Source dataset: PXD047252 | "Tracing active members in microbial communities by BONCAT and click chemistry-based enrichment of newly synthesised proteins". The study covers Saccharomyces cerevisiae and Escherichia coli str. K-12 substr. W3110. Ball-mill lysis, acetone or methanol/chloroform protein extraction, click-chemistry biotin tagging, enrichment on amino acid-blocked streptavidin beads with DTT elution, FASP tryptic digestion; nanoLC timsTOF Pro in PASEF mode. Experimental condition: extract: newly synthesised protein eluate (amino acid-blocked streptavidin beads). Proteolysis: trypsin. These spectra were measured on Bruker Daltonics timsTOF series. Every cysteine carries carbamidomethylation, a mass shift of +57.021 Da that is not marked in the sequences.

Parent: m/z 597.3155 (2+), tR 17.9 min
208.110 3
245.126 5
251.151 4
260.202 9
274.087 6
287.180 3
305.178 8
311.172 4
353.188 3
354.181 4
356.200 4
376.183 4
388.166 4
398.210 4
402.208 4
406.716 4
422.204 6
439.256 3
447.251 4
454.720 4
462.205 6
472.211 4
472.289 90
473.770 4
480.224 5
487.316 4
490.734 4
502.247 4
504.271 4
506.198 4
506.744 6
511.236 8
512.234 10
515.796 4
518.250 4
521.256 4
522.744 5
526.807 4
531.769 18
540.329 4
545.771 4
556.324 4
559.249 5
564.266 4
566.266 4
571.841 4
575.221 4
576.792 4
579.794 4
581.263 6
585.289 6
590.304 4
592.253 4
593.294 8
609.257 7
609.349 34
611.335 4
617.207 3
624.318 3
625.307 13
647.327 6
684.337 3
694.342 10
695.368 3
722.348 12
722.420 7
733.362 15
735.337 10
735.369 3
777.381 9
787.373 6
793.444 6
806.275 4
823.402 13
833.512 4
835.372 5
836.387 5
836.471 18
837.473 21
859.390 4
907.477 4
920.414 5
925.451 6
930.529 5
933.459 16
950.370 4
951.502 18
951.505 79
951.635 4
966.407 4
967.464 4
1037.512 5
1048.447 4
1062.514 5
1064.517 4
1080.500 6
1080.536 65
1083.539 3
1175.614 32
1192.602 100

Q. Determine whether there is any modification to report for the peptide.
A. Yes, this peptide carries deamidation on N3.

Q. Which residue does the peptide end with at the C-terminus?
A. R, arginine.

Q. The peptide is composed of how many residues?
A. 11 amino acid residues.

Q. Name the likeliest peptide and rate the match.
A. {"IEN[+0.9840]GGLHPVTR": "95%"}

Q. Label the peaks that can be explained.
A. 472.29 y4, 1080.54 y10, 609.35 y5, 836.47 y8, 951.50 y9, 531.77 y10-H2O²⁺, 722.35 b7, 305.18 y5²⁺, 585.29 b6, 472.21 b5

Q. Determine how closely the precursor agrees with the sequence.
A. The calculated value is m/z 597.3173, and the resulting error is -3.0 ppm.